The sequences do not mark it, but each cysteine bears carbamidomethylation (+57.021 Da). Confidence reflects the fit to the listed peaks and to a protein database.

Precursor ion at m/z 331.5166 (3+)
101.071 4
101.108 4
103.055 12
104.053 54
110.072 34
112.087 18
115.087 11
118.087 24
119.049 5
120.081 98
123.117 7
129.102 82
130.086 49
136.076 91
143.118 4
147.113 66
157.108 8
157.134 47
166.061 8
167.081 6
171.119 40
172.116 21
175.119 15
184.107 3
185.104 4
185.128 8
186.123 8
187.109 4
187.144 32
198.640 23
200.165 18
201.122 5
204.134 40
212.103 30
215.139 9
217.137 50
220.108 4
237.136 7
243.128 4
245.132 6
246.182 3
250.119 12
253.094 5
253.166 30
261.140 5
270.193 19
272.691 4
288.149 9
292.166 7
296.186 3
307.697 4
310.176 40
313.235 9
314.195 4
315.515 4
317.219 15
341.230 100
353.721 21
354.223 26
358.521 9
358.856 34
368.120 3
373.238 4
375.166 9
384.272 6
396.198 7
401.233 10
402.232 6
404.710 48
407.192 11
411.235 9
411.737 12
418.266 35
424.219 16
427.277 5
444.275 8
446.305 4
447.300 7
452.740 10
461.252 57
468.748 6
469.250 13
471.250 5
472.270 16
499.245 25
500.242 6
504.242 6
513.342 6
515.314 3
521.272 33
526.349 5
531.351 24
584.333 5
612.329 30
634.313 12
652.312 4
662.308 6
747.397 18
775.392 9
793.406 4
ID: ALRMPNYK, 0.99
Molecular formula: C44H73N13O11S
Calculated monoisotopic mass: 991.5273 Da
Error: +0.7 ppm
Bonds covered: 7 of 7
Organism: Homo sapiens
Observed mass: 991.528 Da
Residues whose order the peaks leave open: none
Annotated peaks:
| m/z | ion |
|---|---|
| 101.108 | Imm-K |
| 104.053 | Imm-M |
| 112.087 | Imm-R-NH3 |
| 129.102 | y1-H2O |
| 130.086 | y1-NH3 |
| 136.076 | Imm-Y |
| 147.113 | y1 |
| 157.134 | a2 |
| 171.119 | b3^2 |
| 185.128 | b2 |
| 261.140 | y4^2 |
| 292.166 | y2-H2O |
| 310.176 | y2 |
| 313.235 | a3 |
| 341.230 | b3 |
| 375.166 | int. PNY |
| 396.198 | y6-NH3^2 |
| 401.233 | int. LRM |
| 404.710 | y6^2 |
| 407.192 | y3-NH3 |
| 424.219 | y3 |
| 444.275 | a4 |
| 452.740 | y7-NH3^2 |
| 461.252 | y7^2 |
| 472.270 | b4 |
| 499.245 | int. RMPN |
| 504.242 | y4-NH3 |
| 521.272 | y4 |
| 652.312 | y5 |

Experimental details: The sample was prepared from Homo sapiens. Experimental condition: method: Q Exactive, LC-MS/MS. Enzyme used for proteolysis: trypsin. Fragment ions were generated by HCD.